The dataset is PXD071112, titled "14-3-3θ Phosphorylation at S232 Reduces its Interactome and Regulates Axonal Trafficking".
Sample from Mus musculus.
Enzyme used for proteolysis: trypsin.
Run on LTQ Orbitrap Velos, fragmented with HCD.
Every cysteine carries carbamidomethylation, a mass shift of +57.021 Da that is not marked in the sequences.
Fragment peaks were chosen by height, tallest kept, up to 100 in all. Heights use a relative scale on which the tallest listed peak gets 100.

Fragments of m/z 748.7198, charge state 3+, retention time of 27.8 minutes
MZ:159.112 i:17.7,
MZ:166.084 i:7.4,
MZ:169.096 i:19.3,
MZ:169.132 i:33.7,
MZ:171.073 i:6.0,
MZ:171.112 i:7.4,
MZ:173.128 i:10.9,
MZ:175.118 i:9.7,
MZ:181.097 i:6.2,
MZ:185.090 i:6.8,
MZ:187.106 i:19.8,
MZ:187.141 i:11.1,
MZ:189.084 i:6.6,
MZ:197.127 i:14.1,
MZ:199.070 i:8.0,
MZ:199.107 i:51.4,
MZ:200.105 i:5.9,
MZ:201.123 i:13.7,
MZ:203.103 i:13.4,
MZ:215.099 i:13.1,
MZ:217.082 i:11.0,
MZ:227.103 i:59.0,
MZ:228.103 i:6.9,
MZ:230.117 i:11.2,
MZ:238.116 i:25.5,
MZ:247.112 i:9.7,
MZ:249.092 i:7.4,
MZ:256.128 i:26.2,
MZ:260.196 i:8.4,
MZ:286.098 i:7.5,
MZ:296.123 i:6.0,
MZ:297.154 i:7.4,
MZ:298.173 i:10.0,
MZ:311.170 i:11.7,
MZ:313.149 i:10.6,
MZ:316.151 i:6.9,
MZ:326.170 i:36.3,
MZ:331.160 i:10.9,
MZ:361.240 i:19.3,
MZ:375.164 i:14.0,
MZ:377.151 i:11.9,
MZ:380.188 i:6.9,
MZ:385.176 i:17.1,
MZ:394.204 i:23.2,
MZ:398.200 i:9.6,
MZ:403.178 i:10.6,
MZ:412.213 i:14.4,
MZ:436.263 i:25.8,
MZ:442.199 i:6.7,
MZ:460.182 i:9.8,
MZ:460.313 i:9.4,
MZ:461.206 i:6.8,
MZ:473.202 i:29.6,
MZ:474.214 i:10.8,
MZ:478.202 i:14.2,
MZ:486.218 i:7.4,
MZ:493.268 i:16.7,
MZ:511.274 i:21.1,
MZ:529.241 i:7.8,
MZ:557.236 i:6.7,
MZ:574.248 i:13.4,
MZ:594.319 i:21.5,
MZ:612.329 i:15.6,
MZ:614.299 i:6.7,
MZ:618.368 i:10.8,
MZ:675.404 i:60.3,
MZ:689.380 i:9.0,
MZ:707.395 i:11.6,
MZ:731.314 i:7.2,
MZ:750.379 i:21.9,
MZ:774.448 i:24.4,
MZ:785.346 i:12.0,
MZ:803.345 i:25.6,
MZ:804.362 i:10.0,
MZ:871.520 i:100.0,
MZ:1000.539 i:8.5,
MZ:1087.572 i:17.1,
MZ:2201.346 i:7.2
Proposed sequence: no confident match